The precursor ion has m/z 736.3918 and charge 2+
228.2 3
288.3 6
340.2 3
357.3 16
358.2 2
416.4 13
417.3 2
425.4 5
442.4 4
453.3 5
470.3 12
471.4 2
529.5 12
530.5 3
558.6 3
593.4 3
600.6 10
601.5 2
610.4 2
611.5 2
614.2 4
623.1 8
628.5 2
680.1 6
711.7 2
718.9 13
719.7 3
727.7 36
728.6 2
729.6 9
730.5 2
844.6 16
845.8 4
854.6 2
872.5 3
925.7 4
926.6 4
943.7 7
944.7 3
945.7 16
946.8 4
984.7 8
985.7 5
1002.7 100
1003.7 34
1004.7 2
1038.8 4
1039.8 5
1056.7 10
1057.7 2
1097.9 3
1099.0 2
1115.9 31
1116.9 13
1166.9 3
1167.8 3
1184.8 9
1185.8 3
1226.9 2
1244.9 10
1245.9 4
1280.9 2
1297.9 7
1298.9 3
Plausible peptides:
  LNEIGTDEALQLR: near certain, 99%
Modified residues: none | Formula: C62H106N18O23 | Measured neutral mass: 1470.769 Da
Annotation: 288.3 is y2, 416.4 is y3, 529.5 is y4, 600.6 is y5, 729.6 is y6, 844.6 is y7, 945.7 is y8, 1002.7 is y9, 1115.9 is y10, 558.6 is y10^2, 1244.9 is y11, 623.1 is y11^2, 680.1 is y12^2, 228.2 is b2, 357.3 is b3, 470.3 is b4, 628.5 is b6, 872.5 is b8, 943.7 is b9, 1056.7 is b10, 1184.8 is b11, 1297.9 is b12, 984.7 is y9-H2O, 1097.9 is y10-H2O, 1226.9 is y11-H2O, 340.2 is b3-NH3, 453.3 is b4-NH3, 610.4 is b6-H2O, 854.6 is b8-H2O, 925.7 is b9-H2O, 926.6 is b9-NH3, 1038.8 is b10-H2O, 1039.8 is b10-NH3, 1166.9 is b11-H2O, 1167.8 is b11-NH3, 442.4 is a4, 727.7 is p-H2O^2, 358.2 is b3 isotope, 417.3 is y3 isotope, 471.4 is b4 isotope, 530.5 is y4 isotope, 601.5 is y5 isotope, 730.5 is y6 isotope, 845.8 is y7 isotope, 944.7 is b9 isotope, 946.8 is y8 isotope, 1003.7 is y9 isotope, 1057.7 is b10 isotope, 1099.0 is y10-H2O isotope, 1116.9 is y10 isotope, 1185.8 is b11 isotope, 1245.9 is y11 isotope, 1298.9 is b12 isotope

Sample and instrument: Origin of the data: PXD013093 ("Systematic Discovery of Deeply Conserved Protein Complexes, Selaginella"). Sample origin: Selaginella moellendorffii. Sample details: run type: fraction series; material: green tissue; extract: native protein extract, size exclusion chromatography; fraction: SEC fraction 26. The peptides come from proteins digested with trypsin. Acquired on Orbitrap Fusion Lumos. MS2 resolution: low (0.5 m/z tolerance).